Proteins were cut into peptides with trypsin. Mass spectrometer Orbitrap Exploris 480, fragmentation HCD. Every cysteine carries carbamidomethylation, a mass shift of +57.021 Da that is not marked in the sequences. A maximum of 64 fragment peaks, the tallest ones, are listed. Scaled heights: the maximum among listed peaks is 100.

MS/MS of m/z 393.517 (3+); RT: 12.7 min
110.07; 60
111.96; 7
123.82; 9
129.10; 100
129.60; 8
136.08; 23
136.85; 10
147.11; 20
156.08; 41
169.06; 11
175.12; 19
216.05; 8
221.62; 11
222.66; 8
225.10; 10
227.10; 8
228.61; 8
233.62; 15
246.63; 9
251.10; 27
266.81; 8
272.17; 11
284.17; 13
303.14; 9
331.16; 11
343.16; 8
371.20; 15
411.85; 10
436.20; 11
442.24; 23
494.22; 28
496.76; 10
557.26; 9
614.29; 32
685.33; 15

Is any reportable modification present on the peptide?
No, none.

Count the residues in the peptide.
Its length is 11 residues.

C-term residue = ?
K = lysine.

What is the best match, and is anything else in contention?
1. SKDYAGDASHK - confident, 99%

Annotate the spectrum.
147.11 = y1 +K, 284.17 = y2 +H, 371.20 = y3 +S, 442.24 = y4 +A, 221.62 = y4(2+), 614.29 = y6 +GD, 685.33 = y7 +A, 343.16 = y7(2+), 331.16 = b3 +SKD, 494.22 = b4 +Y, 129.10 = y1-H2O, 225.10 = internal-SH, 110.07 = immonium H, 136.08 = immonium Y

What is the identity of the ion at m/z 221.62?
At m/z 221.62: y4(2+), corresponding to the last 4 residues (ASHK), charge 2+.

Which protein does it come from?
Lea protein (LOC732637, Q39873, Glycine max), residues 315 to 325; number of other genes with the same peptide: 1.

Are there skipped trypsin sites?
1: after K2.